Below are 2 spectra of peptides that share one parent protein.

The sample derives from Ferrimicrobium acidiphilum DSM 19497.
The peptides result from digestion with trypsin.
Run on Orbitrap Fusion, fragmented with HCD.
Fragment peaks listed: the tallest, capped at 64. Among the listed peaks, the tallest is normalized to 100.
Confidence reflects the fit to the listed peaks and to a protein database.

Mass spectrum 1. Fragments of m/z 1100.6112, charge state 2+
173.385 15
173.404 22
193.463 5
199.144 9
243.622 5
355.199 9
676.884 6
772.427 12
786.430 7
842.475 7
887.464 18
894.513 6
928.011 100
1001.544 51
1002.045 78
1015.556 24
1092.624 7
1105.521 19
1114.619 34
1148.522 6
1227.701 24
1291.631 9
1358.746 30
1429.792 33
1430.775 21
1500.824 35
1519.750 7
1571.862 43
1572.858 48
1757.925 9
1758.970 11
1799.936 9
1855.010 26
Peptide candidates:
1. VVFPSVAAAMIVKDEVANIAR (prob. 99%)
What each peak is:
173.385 15 ?
173.404 22 ?
193.463 5 ?
199.144 9 b2
243.622 5 ?
355.199 9 PSVA internal
676.884 6 ?
772.427 12 y7
786.430 7 y15++
842.475 7 b9
887.464 18 y8
894.513 6 ?
928.011 100 y18++
1001.544 51 y19++
1002.045 78 y19++ iso1
1015.556 24 y9
1092.624 7 ?
1105.521 19 ?
1114.619 34 y10
1148.522 6 ?
1227.701 24 y11
1291.631 9 ?
1358.746 30 y12
1429.792 33 y13
1430.775 21 ?
1500.824 35 y14
1519.750 7 ?
1571.862 43 y15
1572.858 48 y15 iso1
1757.925 9 ?
1758.970 11 ?
1799.936 9 ?
1855.010 26 y18

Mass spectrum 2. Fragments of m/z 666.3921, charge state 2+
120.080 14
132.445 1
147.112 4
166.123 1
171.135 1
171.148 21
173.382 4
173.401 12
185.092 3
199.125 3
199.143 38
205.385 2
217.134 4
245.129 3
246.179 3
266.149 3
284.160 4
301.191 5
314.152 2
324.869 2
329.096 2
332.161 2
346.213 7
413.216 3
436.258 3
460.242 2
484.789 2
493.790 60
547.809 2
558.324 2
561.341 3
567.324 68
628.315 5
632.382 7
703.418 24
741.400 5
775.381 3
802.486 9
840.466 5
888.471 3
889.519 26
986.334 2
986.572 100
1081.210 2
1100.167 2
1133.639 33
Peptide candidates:
1. VVFPSVAAAMIVK (prob. 99%)
What each peak is:
120.080 14 immonium F
132.445 1 ?
147.112 4 y1
166.123 1 ?
171.135 1 ?
171.148 21 a2
173.382 4 ?
173.401 12 ?
185.092 3 PS internal
199.125 3 ?
199.143 38 b2
205.385 2 ?
217.134 4 FP-CO internal
245.129 3 FP internal
246.179 3 y2
266.149 3 PSV-H2O internal
284.160 4 PSV internal
301.191 5 ?
314.152 2 FPS-H2O internal
324.869 2 ?
329.096 2 ?
332.161 2 FPS internal
346.213 7 b3
413.216 3 ?
436.258 3 y9-H2O++
460.242 2 ?
484.789 2 y10-H2O++
493.790 60 y10++
547.809 2 ?
558.324 2 ?
561.341 3 y5
567.324 68 y11++
628.315 5 ?
632.382 7 y6
703.418 24 y7
741.400 5 ?
775.381 3 ?
802.486 9 y8
840.466 5 ?
888.471 3 ?
889.519 26 y9
986.334 2 ?
986.572 100 y10
1081.210 2 ?
1100.167 2 ?
1133.639 33 y11

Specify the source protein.
SPBc2 prophage-derived glycosyltransferase SunS (sunS1, A0A0D8FWE2).

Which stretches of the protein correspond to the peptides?
VVFPSVAAAMIVK (98-110), VVFPSVAAAMIVKDEVANIAR (98-118).

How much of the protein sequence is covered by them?
4% of the protein: 21 of 498 residues.